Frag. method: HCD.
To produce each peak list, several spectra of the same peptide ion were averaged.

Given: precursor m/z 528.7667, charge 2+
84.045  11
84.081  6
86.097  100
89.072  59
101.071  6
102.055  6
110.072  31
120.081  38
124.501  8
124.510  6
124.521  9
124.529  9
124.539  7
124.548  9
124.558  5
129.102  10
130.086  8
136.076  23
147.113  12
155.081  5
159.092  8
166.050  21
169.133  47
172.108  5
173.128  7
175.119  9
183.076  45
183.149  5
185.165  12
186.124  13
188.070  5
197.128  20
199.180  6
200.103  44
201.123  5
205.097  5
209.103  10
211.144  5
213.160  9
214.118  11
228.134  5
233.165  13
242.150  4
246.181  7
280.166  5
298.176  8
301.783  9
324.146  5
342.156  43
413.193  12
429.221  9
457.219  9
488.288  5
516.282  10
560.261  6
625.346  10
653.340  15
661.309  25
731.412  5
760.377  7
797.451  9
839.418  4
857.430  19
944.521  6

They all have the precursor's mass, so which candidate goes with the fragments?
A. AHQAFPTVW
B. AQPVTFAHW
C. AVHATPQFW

Answer: B
Matched b and y ions: 2 for A, 9 for B and 1 for C.

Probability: 99%
Assignments: [(205.10, "y1"), (342.16, "y2"), (413.19, "y3"), (560.26, "y4"), (661.31, "y5"), (760.38, "y6"), (857.43, "y7"), (429.22, "y7^2"), (200.10, "b2"), (324.15, "y2-H2O"), (839.42, "y7-H2O"), (183.08, "b2-NH3"), (172.11, "a2"), (280.17, "int PVT-H2O"), (298.18, "int PVT"), (457.22, "int TFAH"), (516.28, "int PVTFA"), (653.34, "int PVTFAH"), (84.05, "immonium Q-NH3"), (101.07, "immonium Q"), (110.07, "immonium H"), (120.08, "immonium F"), (159.09, "immonium W")]